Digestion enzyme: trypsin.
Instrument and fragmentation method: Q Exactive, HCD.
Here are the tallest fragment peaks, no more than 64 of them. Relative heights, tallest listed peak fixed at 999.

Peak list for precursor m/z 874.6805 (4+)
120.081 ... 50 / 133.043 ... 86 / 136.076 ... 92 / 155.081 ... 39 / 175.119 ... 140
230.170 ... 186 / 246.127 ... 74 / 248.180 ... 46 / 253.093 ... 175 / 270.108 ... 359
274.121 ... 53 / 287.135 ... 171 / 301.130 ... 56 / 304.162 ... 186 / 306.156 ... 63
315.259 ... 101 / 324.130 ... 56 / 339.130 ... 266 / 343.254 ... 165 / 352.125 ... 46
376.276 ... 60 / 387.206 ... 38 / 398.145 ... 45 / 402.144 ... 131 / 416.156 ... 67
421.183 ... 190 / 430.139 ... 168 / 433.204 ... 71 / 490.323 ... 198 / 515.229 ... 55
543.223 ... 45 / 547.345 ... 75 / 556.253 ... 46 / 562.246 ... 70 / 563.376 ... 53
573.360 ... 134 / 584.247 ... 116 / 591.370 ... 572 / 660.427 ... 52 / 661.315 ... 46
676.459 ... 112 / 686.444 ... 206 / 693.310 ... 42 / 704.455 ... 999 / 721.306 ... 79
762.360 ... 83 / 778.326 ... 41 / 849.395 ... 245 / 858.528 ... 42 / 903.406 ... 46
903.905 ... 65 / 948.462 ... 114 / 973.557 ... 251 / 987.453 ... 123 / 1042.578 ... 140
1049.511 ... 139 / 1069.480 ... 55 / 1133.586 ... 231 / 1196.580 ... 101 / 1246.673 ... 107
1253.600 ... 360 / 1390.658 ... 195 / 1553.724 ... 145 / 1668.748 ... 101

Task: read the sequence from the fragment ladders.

The uncharged mass of the precursor at m/z 874.6805 (4+) is 3494.693 Da.

y ions read from the C-terminal end; the starting point is water plus a proton (19.018):
y1 175.119: +156.101 = R
y2 304.162: +129.043 = E
y3 433.204: +129.042 = E
y4 562.246: +129.042 = E
y5 661.315: +99.069 = V
y6 762.360: +101.045 = T
y7 849.395: +87.035 = S
y8 948.462: +99.067 = V
y9 1049.511: +101.049 = T
y10 1196.580: +147.069 = F
y11 1253.600: +57.020 = G
y12 1390.658: +137.058 = H
y13 1553.724: +163.066 = Y
y14 1668.748: +115.024 = D
Taking the last y ion from MH+ leaves 1826.95 = a gap that this step does not resolve

b ladder as read from the N-terminus, with a proton (1.007) as the base:
b1 343.254: +342.247 = L/I with the terminal +229.16
b2 490.323: +147.069 = F
b3 591.370: +101.047 = T
b4 704.455: +113.085 = L/I
b6 858.528: +154.073 = a gap that could be G + P
b7 973.557: +115.029 = D
b8 1133.586: +160.029 = C(+57.02)
b9 1246.673: +113.087 = L/I

Across the two ladders, b 1246.673 to the complement of y 1668.748: 581.29 = a gap that this step does not resolve

These steps get as far as (tmt)-LFTL(154.073 Da)DC(cam)L(581.29 Da)DYHGFTVSTVEEER, leaving the gaps open. Mass does not tell L from I, so L stands for either.

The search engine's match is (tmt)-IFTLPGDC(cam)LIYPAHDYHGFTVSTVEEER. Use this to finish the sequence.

PG accounts for the 154.073 gap (calc. 154.074).
IYPAH accounts for the 581.29 gap (calc. 581.296).
Its calculated mass is 3494.702 Da, and the precursor gives 3494.693.

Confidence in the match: 99%
Assigned peaks: imm(F) 120.081 | imm(C(cam)) 133.043 | imm(Y) 136.076 | int(PG) 155.081 | y1 175.119 | intact tag 230.170 | int(C(cam)L-CO) 246.127 | int(HD) 253.093 | int(PGD) 270.108 | int(C(cam)L) 274.121 | y2-NH3 287.135 | int(YH) 301.130 | y2 304.162 | int(PAH) 306.156 | a1 315.259 | int(AHD) 324.130 | b1 343.254 | int(C(cam)LI) 387.206 | int(HDY) 416.156 | int(PAHD) 421.183 | int(PGDC(cam)) 430.139 | y3 433.204 | b2 490.323 | int(PGDC(cam)L) 543.223 | y4 562.246 | a3 563.376 | b3-H2O 573.360 | int(PAHDY) 584.247 | b3 591.370 | y5 661.315 | a4 676.459 | b4-H2O 686.444 | b4 704.455 | int(PAHDYH) 721.306 | y6 762.360 | y7 849.395 | b6 858.528 | y15++ 903.406 | y15++ M+1 903.905 | y8 948.462 | b7 973.557 | y17++ 987.453 | y9 1049.511 | b8 1133.586 | y10 1196.580 | b9 1246.673 | y11 1253.600 | y12 1390.658 | y13 1553.724 | y14 1668.748